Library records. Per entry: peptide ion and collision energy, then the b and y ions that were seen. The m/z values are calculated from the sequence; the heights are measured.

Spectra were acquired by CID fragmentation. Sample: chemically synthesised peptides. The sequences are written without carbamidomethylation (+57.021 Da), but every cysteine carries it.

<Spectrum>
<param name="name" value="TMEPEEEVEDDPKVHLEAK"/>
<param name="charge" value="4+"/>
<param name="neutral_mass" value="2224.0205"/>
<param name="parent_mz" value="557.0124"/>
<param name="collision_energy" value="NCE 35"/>
<peakList>
<p mz="218.1499" i="2" label="y2+"/>
<p mz="233.0954" i="9" label="b2+"/>
<p mz="307.8554" i="2" label="y8+++"/>
<p mz="362.1380" i="8" label="b3+"/>
<p mz="427.5542" i="2" label="y11+++"/>
<p mz="459.1908" i="1" label="b4+"/>
<p mz="460.2766" i="3" label="y4+"/>
<p mz="461.2794" i="20" label="y8++"/>
<p mz="503.5912" i="1" label="y13+++"/>
<p mz="518.7929" i="2" label="y9++"/>
<p mz="576.3064" i="7" label="y10++"/>
<p mz="588.2334" i="2" label="b5+"/>
<p mz="589.2577" i="2" label="b15+++"/>
<p mz="621.9705" i="100" label="y16+++"/>
<p mz="640.8277" i="13" label="y11++"/>
<p mz="664.9847" i="43" label="y17+++"/>
<p mz="669.9666" i="3" label="b17+++"/>
<p mz="690.3619" i="9" label="y12++"/>
<p mz="696.4039" i="1" label="y6+"/>
<p mz="708.6649" i="3" label="y18+++"/>
<p mz="717.2760" i="2" label="b6+"/>
<p mz="754.8832" i="10" label="y13++"/>
<p mz="819.4045" i="5" label="y14++"/>
<p mz="824.4988" i="3" label="y7+"/>
<p mz="846.3186" i="4" label="b7+"/>
<p mz="883.9258" i="3" label="y15++"/>
<p mz="932.4521" i="2" label="y16++"/>
</peakList>
</Spectrum>

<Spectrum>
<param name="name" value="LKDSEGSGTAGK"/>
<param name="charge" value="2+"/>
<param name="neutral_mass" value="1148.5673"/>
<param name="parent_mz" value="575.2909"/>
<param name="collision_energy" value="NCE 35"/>
<peakList>
<p mz="242.1863" i="40" label="b2+"/>
<p mz="260.6399" i="75" label="y6++"/>
<p mz="357.2133" i="3" label="b3+"/>
<p mz="359.1743" i="1" label="b7++"/>
<p mz="376.2191" i="13" label="y4+"/>
<p mz="387.6851" i="18" label="b8++"/>
<p mz="454.7014" i="1" label="y10++"/>
<p mz="518.7489" i="55" label="y11++"/>
<p mz="774.3629" i="100" label="b8+"/>
<p mz="793.3687" i="16" label="y9+"/>
<p mz="875.4105" i="2" label="b9+"/>
<p mz="908.3956" i="42" label="y10+"/>
<p mz="1003.4691" i="26" label="b11+"/>
</peakList>
</Spectrum>

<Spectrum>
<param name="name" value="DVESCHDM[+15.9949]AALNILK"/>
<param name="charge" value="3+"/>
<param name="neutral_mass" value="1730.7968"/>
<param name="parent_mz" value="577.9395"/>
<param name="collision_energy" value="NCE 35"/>
<peakList>
<p mz="187.1441" i="8" label="y3++"/>
<p mz="215.1026" i="7" label="b2+"/>
<p mz="344.1452" i="2" label="b3+"/>
<p mz="445.2624" i="1" label="y8++"/>
<p mz="495.6682" i="1" label="b8++"/>
<p mz="531.1868" i="1" label="b9++"/>
<p mz="566.7053" i="3" label="b10++"/>
<p mz="571.3054" i="2" label="y10++"/>
<p mz="600.4079" i="2" label="y5+"/>
<p mz="651.3207" i="5" label="y11++"/>
<p mz="671.4450" i="2" label="y6+"/>
<p mz="694.8367" i="25" label="y12++"/>
<p mz="742.4822" i="2" label="y7+"/>
<p mz="759.3580" i="100" label="y13++"/>
</peakList>
</Spectrum>

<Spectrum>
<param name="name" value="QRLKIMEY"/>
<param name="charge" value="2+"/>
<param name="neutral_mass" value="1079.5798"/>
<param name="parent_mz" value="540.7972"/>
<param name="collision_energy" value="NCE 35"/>
<peakList>
<p mz="182.0812" i="22" label="y1+"/>
<p mz="263.6766" i="3" label="b4++"/>
<p mz="285.1670" i="18" label="b2+"/>
<p mz="311.1237" i="33" label="y2+"/>
<p mz="320.2187" i="3" label="b5++"/>
<p mz="385.7389" i="10" label="b6++"/>
<p mz="398.2510" i="15" label="b3+"/>
<p mz="442.1642" i="25" label="y3+"/>
<p mz="450.2602" i="89" label="b7++"/>
<p mz="476.7679" i="4" label="y7++"/>
<p mz="526.3460" i="54" label="b4+"/>
<p mz="555.2483" i="4" label="y4+"/>
<p mz="639.4301" i="82" label="b5+"/>
<p mz="683.3433" i="6" label="y5+"/>
<p mz="770.4705" i="100" label="b6+"/>
<p mz="796.4274" i="14" label="y6+"/>
<p mz="899.5131" i="18" label="b7+"/>
</peakList>
</Spectrum>

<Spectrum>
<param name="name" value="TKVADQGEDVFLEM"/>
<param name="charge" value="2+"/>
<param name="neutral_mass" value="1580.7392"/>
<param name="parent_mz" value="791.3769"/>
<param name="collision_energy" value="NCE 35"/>
<peakList>
<p mz="230.1499" i="1" label="b2+"/>
<p mz="279.1009" i="10" label="y2+"/>
<p mz="329.2183" i="2" label="b3+"/>
<p mz="392.1850" i="8" label="y3+"/>
<p mz="400.2554" i="5" label="b4+"/>
<p mz="472.7196" i="3" label="b9++"/>
<p mz="515.2824" i="11" label="b5+"/>
<p mz="539.2534" i="18" label="y4+"/>
<p mz="595.7880" i="7" label="b11++"/>
<p mz="638.3218" i="9" label="y5+"/>
<p mz="643.3409" i="28" label="b6+"/>
<p mz="652.3301" i="13" label="b12++"/>
<p mz="700.3624" i="4" label="b7+"/>
<p mz="716.8514" i="100" label="b13++"/>
<p mz="753.3488" i="4" label="y6+"/>
<p mz="829.4050" i="12" label="b8+"/>
<p mz="939.4128" i="7" label="y8+"/>
<p mz="944.4319" i="10" label="b9+"/>
<p mz="1043.5004" i="61" label="b10+"/>
<p mz="1067.4714" i="9" label="y9+"/>
<p mz="1182.4983" i="8" label="y10+"/>
<p mz="1190.5688" i="45" label="b11+"/>
<p mz="1253.5354" i="2" label="y11+"/>
<p mz="1303.6528" i="74" label="b12+"/>
<p mz="1352.6039" i="7" label="y12+"/>
<p mz="1432.6954" i="3" label="b13+"/>
</peakList>
</Spectrum>

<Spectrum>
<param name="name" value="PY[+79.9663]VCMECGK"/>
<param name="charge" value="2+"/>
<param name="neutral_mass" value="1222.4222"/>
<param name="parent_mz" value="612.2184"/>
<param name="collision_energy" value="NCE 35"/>
<peakList>
<p mz="204.1343" i="8" label="y2+"/>
<p mz="247.1074" i="2" label="y4++"/>
<p mz="312.6276" i="38" label="y5++"/>
<p mz="341.0897" i="66" label="b2+"/>
<p mz="364.1649" i="61" label="y3+"/>
<p mz="392.6430" i="2" label="y6++"/>
<p mz="440.1581" i="39" label="b3+"/>
<p mz="442.1772" i="3" label="y7++"/>
<p mz="493.2075" i="25" label="y4+"/>
<p mz="563.6920" i="7" label="y8++"/>
<p mz="600.1888" i="24" label="b4+"/>
<p mz="624.2480" i="17" label="y5+"/>
<p mz="731.2292" i="19" label="b5+"/>
<p mz="784.2786" i="64" label="y6+"/>
<p mz="860.2719" i="35" label="b6+"/>
<p mz="883.3470" i="100" label="y7+"/>
<p mz="1020.3025" i="11" label="b7+"/>
<p mz="1077.3240" i="42" label="b8+"/>
<p mz="1126.3767" i="21" label="y8+"/>
</peakList>
</Spectrum>